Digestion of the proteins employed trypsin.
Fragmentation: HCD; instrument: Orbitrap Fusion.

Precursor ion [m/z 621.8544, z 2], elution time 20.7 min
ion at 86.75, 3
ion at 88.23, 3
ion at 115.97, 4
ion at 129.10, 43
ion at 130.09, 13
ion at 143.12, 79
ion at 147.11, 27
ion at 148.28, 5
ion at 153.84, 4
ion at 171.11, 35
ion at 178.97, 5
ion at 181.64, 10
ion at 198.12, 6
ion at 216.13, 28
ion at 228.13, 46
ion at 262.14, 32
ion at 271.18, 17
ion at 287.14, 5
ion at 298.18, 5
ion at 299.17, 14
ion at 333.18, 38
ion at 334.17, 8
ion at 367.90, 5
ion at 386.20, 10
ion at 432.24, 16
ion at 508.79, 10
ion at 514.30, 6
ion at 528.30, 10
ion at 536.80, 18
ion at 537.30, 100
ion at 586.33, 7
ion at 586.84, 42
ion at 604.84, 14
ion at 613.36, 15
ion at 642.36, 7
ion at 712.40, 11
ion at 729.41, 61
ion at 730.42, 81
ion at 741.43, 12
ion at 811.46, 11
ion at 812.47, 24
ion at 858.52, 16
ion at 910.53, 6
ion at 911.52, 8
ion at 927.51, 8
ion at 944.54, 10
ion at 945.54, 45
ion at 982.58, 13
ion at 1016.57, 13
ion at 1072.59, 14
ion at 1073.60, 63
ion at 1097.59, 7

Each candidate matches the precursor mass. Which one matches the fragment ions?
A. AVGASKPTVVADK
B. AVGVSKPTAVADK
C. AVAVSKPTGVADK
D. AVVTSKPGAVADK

A (AVGASKPTVVADK). Matched fragment ions of the b and y series: 17 for A, 11 for B, 10 for C and 10 for D.

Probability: 0.99
Fragment assignments:
- 129.10: y(1)-H2O
- 130.09: y(1)-NH3
- 143.12: a(2)
- 147.11: y(1)
- 171.11: b(2)
- 198.12: internal SK-H2O
- 216.13: internal SK
- 228.13: b(3)
- 262.14: y(2)
- 271.18: a(4)
- 298.18: internal PTV
- 299.17: b(4)
- 333.18: y(3)
- 386.20: b(5)
- 432.24: y(4)
- 514.30: b(6)
- 536.80: y(11)^2
- 586.33: y(12)^2
- 712.40: b(8)
- 729.41: y(7)
- 811.46: b(9)
- 910.53: b(10)
- 927.51: y(9)-NH3
- 944.54: y(9)
- 1072.59: y(11)